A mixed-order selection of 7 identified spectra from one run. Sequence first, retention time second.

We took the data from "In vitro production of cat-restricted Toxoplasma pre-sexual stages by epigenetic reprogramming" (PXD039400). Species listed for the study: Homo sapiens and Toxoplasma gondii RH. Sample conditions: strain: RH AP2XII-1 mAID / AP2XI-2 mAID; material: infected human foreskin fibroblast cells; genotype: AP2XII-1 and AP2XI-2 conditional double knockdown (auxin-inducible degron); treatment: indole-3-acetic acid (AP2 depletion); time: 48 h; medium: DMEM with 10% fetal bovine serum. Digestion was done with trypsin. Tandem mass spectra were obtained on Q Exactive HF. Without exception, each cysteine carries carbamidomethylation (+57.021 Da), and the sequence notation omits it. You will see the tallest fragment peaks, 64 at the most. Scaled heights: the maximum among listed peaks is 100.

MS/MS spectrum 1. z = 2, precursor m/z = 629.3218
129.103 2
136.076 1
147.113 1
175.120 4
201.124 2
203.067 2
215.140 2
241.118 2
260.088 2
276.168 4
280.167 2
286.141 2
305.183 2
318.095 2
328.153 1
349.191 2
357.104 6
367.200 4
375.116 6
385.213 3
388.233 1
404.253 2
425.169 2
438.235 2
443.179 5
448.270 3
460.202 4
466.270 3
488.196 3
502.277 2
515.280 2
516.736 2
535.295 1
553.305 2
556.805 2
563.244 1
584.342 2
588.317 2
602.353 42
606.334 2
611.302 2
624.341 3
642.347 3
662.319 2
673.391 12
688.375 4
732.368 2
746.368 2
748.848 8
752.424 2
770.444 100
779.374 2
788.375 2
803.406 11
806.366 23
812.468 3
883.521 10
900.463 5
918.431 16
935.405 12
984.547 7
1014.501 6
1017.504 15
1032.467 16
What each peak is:
mz,ion
147.113,y1
305.183,y3
404.253,y4
602.353,y6
673.391,y7
770.444,y8
883.521,y9
260.088,b3
375.116,b4
488.196,b5
129.103,y1-H2O
201.124,y2-NH3
584.342,y6-H2O
357.104,b4-H2O
460.202,a5
203.067,internal DS
318.095,internal DSD
367.200,internal PAPT
466.270,internal PAPTV
Shortlist: {"GDSDLPAPTVSAK": "very strong"}
Recorded at 53.6 min

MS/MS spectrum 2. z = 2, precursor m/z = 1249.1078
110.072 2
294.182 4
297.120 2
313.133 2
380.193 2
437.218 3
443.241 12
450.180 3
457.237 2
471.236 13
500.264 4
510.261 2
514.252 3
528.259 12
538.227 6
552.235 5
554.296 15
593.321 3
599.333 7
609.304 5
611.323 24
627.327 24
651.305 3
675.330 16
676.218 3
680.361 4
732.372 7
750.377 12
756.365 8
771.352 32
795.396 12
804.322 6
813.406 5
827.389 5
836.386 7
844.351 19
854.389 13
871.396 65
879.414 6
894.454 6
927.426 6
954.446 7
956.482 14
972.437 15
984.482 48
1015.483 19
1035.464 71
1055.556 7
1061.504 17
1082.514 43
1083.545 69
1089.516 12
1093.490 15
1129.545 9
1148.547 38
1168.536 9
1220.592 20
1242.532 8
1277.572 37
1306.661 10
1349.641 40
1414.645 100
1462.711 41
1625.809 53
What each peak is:
mz,ion
294.182,y2
457.237,y3
554.296,y4
611.323,y5
771.352,y6
1035.464,y8
1148.547,y9
1277.572,y10
1414.645,y11
1082.514,y18++
471.236,b4
528.259,b5
627.327,b6
756.365,b7
871.396,b8
984.482,b9
1083.545,b10
1220.592,b11
1349.641,b12
675.330,b12++
1462.711,b13
1625.809,b14
813.406,b14++
972.437,b17++
854.389,y7-H2O
927.426,y15-NH3++
609.304,b6-H2O
1093.490,b19-H2O++
443.241,a4
500.264,a5
599.333,a6
956.482,a9
1055.556,a10
380.193,internal HEI
110.072,imm H
Shortlist: {"YGIHGVEDLVHEIYTCGPYFK": "strong"}
Recorded at 279.0 min

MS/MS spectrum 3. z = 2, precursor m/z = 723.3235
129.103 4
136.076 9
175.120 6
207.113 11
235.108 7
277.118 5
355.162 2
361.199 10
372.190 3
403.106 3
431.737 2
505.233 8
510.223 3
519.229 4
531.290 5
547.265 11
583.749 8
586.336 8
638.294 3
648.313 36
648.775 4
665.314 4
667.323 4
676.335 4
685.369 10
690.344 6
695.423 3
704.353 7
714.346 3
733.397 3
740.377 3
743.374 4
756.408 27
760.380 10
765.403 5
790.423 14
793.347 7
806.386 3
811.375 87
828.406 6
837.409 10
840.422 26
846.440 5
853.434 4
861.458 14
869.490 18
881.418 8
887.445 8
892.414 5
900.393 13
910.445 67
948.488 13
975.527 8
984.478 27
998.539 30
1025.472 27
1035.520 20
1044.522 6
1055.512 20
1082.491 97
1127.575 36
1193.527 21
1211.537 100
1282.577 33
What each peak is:
mz,ion
175.120,y1
361.199,y2
547.265,y4
648.313,y5
811.375,y6
910.445,y7
1025.472,y8
1082.491,y9
1211.537,y10
1282.577,y11
235.108,b2
1193.527,y10-H2O
207.113,a2
136.076,imm Y
Shortlist: {"YAEGDVYTGEWR": "very strong"}
Recorded at 71.5 min

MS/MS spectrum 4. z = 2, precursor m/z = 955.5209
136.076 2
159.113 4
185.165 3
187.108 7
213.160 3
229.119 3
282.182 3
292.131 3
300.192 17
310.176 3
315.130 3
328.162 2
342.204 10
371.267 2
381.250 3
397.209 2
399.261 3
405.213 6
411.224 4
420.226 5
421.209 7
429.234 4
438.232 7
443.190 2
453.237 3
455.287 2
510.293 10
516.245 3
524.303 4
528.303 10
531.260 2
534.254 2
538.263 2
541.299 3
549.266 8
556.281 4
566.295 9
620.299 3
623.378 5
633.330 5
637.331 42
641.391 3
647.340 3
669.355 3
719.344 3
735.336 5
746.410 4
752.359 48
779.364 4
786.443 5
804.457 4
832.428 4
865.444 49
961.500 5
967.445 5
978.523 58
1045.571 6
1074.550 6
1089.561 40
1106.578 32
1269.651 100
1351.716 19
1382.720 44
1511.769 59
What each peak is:
mz,ion
310.176,y2
438.232,y3
566.295,y4
637.331,y5
752.359,y6
865.444,y7
978.523,y8
1106.578,y9
1269.651,y10
1511.769,y12
187.108,b2
300.192,b3
399.261,b4
528.303,b5
641.391,b6
804.457,b7
420.226,y3-H2O
421.209,y3-NH3
549.266,y4-NH3
620.299,y5-NH3
735.336,y6-NH3
961.500,y8-NH3
1089.561,y9-NH3
282.182,b3-H2O
381.250,b4-H2O
510.293,b5-H2O
623.378,b6-H2O
786.443,b7-H2O
159.113,a2
371.267,a4
185.165,internal VL-CO
213.160,internal VL
229.119,internal VE
292.131,internal YQ
315.130,internal DAQ
328.162,internal AQQ
342.204,internal LVE
405.213,internal LYQ
443.190,internal DAQQ
455.287,internal LVEL
534.254,internal ELYQ
136.076,imm Y
Shortlist: {"SVLVELYQLLDAQQYK": "very strong"}
Recorded at 343.4 min

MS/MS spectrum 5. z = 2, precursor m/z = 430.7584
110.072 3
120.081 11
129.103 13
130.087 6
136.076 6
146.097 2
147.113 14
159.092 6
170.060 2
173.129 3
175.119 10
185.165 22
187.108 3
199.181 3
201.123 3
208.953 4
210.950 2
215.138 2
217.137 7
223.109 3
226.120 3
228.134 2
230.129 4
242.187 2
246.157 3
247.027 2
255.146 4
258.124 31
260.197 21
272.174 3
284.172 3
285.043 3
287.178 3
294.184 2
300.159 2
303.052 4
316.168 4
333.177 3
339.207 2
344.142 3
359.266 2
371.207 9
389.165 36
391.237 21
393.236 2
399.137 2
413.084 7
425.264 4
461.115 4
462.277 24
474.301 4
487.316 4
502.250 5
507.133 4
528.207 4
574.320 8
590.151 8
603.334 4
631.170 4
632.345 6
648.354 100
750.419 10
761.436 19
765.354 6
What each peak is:
mz,ion
147.113,y1
260.197,y2
391.237,y3
462.277,y4
648.354,y5
761.436,y6
129.103,y1-H2O
130.087,y1-NH3
242.187,y2-H2O
316.168,y5-NH3++
185.165,a2
230.129,internal WA-CO
258.124,internal WA
371.207,internal IWA
389.165,internal WAM
502.250,internal IWAM
159.092,imm W
Shortlist: {"VIWAMIK": "very strong"}
Recorded at 134.2 min

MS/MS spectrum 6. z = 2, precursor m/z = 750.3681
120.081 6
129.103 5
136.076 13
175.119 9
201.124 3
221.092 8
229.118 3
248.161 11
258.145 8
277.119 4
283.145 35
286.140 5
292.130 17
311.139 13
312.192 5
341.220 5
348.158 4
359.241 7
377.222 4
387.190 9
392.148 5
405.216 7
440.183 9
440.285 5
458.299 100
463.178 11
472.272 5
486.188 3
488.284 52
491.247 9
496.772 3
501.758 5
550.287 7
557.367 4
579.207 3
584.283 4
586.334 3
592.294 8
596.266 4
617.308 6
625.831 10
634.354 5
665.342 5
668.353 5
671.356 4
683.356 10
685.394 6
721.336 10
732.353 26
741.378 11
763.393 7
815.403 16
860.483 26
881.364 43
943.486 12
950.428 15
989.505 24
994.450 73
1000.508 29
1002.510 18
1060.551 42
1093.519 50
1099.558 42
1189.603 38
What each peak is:
mz,ion
248.161,y2
458.299,y4
557.367,y5
1060.551,y10
1189.603,y11
311.139,b2
440.183,b3
129.103,y1-H2O
440.285,y4-H2O
283.145,a2
312.192,internal PIT
348.158,internal FEA
120.081,imm F
136.076,imm Y
Shortlist: {"YFEAEDSTVPITK": "very strong"}
Recorded at 68.3 min

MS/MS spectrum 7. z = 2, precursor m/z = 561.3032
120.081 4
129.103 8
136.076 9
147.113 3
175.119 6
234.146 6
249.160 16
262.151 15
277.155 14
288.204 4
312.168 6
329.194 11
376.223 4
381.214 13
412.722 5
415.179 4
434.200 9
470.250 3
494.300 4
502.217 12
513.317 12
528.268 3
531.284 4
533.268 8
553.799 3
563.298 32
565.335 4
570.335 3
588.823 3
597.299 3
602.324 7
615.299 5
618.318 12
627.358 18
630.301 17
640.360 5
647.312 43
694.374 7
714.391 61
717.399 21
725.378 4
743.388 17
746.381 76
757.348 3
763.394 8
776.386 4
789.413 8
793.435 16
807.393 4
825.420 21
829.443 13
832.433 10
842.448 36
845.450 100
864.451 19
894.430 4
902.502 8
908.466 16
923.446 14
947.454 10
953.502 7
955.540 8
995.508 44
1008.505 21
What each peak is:
mz,ion
175.119,y1
262.151,y2
434.200,y4
533.268,y5
647.312,y6
746.381,y7
845.450,y8
1008.505,y9
277.155,b2
376.223,b3
842.448,b8-H2O
249.160,a2
136.076,imm Y
Shortlist: {"LYVVNVGDSR": "very strong"}
Recorded at 65.2 min